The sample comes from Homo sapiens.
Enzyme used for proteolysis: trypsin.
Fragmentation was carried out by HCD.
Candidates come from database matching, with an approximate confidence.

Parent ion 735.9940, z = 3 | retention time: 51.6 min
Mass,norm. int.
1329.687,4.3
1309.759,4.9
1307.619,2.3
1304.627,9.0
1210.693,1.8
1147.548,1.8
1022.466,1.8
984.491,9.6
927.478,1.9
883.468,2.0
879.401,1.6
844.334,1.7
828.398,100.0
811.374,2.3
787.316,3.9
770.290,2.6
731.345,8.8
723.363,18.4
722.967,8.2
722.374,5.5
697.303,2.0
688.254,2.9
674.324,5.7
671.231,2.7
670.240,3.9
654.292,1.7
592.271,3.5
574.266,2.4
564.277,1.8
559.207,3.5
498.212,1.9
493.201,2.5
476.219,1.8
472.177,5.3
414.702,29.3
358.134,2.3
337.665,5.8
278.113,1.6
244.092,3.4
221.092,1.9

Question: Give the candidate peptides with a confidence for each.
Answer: [+43.0058]-AENNSEVGASGYGVPGPTWDR
Confidence: 0.99

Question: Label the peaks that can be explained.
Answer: 221.092 = int. GY; 244.092 = b2; 278.113 = int. GYG; 337.665 = y5 2+; 358.134 = b3; 414.702 = y7 2+; 472.177 = b4; 476.219 = y3; 559.207 = b5; 670.240 = b6-H2O; 671.231 = b6-NH3; 674.324 = y5; 688.254 = b6; 731.345 = y6; 770.290 = b7-NH3; 787.316 = b7; 811.374 = y7-NH3; 828.398 = y7; 844.334 = b8; 984.491 = y9; 1147.548 = y10

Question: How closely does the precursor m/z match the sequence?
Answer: Calculated m/z 735.9980 implies an error of -5.5 ppm.